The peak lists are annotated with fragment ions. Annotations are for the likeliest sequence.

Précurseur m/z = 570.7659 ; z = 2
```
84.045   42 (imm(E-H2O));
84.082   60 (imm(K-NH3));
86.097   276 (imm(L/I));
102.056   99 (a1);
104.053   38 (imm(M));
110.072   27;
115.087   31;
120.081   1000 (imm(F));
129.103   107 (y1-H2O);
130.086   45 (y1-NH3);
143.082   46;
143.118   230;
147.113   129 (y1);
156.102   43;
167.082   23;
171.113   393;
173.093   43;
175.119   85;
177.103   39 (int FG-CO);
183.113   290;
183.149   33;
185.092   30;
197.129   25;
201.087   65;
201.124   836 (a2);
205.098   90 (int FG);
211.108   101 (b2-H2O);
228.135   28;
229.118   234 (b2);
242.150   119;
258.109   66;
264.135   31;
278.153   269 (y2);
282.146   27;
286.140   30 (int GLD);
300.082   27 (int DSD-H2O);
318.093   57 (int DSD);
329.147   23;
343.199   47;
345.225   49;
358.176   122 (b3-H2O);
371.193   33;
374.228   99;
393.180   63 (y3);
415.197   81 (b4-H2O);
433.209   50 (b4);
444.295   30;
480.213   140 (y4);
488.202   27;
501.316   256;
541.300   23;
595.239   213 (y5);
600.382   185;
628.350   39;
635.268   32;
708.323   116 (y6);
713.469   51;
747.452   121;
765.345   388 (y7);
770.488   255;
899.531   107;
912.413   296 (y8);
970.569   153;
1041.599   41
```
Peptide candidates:
1. EVFGLDSDMK (99%)
Modified residues: none | Elemental formula: C49H77N11O18S | Theoretical neutral mass: 1139.5169 Da | Precursor error: +0.3 ppm | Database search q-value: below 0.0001 | Residues the ladder does not order: E1-V2
Probable second peptide in the scan: VAAEGLVGVAVR, 2+, precursor 570.84. Ions: 171.11 b2, 175.12 y1, 242.15 b3, 345.23 y3, 371.19 b4, 444.30 y4, 501.32 y5, 541.30 b6, 600.38 y6, 713.47 y7, 770.49 y8, 899.53 y9, 970.57 y10, 1041.60 y11

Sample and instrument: Biological source: Paracoccus denitrificans PD1222. Experimental condition: strain: PD1222; material: cells; time: mid-exponential phase; extract: SDS lysate, tryptic peptides (SP3). Enzymatic digestion was performed using trypsin. Measured on Q Exactive.